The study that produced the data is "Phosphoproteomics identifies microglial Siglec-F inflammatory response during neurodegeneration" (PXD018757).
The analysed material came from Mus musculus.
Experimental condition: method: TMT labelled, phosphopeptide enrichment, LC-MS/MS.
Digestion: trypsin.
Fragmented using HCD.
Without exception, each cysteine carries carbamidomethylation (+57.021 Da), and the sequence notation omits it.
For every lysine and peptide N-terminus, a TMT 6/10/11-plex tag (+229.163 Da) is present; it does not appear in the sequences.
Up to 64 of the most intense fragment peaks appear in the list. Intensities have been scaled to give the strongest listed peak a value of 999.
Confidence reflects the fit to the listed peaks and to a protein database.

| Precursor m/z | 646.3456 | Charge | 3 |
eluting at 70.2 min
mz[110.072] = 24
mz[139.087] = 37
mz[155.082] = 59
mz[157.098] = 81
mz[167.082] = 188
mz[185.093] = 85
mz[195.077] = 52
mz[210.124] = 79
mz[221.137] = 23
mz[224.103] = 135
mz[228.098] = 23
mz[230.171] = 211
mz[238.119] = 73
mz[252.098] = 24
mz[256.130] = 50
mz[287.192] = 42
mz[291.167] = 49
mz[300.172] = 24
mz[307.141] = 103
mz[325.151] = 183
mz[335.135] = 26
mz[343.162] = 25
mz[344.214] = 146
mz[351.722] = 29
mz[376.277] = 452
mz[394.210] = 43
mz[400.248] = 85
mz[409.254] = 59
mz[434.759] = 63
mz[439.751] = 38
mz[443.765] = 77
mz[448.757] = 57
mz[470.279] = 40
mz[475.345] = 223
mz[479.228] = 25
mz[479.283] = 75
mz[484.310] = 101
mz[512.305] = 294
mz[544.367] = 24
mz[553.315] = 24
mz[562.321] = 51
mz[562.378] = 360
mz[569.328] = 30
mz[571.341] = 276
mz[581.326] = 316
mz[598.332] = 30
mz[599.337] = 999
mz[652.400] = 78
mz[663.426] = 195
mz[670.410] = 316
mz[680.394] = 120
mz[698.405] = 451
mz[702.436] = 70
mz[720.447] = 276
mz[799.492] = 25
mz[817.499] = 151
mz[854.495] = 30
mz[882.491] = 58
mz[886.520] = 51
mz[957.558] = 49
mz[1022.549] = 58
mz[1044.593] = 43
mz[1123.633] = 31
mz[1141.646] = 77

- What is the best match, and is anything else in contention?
  GGPASVPSAS[Phospho]PGTSVK
Estimated probability: 0.99

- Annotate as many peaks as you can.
  int. GP at 155.082; int. PS-CO at 157.098; int. PS-H2O at 167.082; int. PS at 185.093; cleaved tag at 230.171; int. PAS-H2O at 238.119; int. PAS at 256.130; b1 at 287.192; int. PGTS at 343.162; b2 at 344.214; y5-H2O++ at 351.722; y1 at 376.277; y6-H2O++ at 400.248; y6++ at 409.254; y7-H3PO4++ at 443.765; y2 at 475.345; y8-H3PO4++ at 479.283; a4 at 484.310; b4 at 512.305; y3-H2O at 544.367; y3 at 562.378; a5 at 571.341; b5-H2O at 581.326; b5 at 599.337; y4 at 663.426; a6 at 670.410; b6-H2O at 680.394; b6 at 698.405; y5-H2O at 702.436; y5 at 720.447; y6-H2O at 799.492; y6 at 817.499; a8 at 854.495; b8 at 882.491; y7-H3PO4 at 886.520; y8-H3PO4 at 957.558; b10-H3PO4 at 1022.549; y9-H3PO4 at 1044.593; y10-H3PO4 at 1141.646

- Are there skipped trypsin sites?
  Missed sites: 0.

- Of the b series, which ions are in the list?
  b1, b2, b4, b5, b6 and b8.

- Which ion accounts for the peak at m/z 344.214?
  Peak m/z 344.214 -> b2: the first 2 residues (GG), charge 1+.